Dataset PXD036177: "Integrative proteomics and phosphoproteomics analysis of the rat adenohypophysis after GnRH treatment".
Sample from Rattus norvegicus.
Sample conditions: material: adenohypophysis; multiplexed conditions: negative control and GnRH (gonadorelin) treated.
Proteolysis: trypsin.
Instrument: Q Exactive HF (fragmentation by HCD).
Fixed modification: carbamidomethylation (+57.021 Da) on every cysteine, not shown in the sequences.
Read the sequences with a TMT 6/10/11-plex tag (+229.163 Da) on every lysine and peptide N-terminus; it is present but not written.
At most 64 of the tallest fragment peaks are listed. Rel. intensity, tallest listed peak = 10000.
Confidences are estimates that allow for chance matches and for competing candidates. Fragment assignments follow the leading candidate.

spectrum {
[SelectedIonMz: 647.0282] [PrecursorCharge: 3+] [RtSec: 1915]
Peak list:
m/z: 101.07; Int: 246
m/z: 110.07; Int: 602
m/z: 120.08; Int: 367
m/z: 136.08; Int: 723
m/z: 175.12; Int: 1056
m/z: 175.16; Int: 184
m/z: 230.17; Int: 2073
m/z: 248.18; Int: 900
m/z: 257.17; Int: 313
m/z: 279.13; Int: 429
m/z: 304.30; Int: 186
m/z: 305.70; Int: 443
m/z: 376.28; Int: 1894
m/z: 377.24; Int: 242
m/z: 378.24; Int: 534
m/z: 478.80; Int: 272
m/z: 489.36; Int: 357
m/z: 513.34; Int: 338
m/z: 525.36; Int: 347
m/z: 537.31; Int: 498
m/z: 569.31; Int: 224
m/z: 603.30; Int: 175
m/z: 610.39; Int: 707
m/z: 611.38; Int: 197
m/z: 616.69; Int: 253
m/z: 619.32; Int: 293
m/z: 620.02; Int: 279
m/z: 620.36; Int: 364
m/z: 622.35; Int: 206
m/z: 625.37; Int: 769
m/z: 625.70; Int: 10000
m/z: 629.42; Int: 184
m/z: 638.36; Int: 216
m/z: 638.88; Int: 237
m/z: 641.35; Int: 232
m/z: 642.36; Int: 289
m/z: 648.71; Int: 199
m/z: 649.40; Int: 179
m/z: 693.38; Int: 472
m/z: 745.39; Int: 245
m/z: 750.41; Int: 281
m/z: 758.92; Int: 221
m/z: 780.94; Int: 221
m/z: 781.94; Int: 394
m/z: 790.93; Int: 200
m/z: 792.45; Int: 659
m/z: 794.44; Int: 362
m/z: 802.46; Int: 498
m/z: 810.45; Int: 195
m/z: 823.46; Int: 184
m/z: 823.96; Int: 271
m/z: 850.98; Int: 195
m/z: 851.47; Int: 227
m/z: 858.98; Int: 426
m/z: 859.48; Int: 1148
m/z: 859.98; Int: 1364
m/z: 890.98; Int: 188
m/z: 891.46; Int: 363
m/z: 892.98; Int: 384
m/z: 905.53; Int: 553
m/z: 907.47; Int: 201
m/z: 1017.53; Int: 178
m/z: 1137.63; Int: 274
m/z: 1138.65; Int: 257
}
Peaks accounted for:
| m/z | ion |
|---|---|
| 101.07 | Imm-Q |
| 110.07 | Imm-H |
| 136.08 | Imm-Y |
| 230.17 | cleaved tag |
| 257.17 | y2++ |
| 305.70 | y3++ |
| 376.28 | y1+ |
| 513.34 | y2+ |
| 610.39 | y3+ |
| 622.35 | b3+ |
| 641.35 | precursor-NH3+++ |
| 693.38 | b4+ |
| 792.45 | b5+ |
| 905.53 | b6+ |
Best candidate: TQYAVLYM(+15.99)NPHK
Probability correct: 90%
Alternatives: none close
Chemical formula: C83[13C]8H141N19[15N]2O23S; Matched intensity: 26%; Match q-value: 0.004; Protein: ATP-dependent RNA helicase DHX29 (Dhx29, D3ZHW0); Residues: 833-844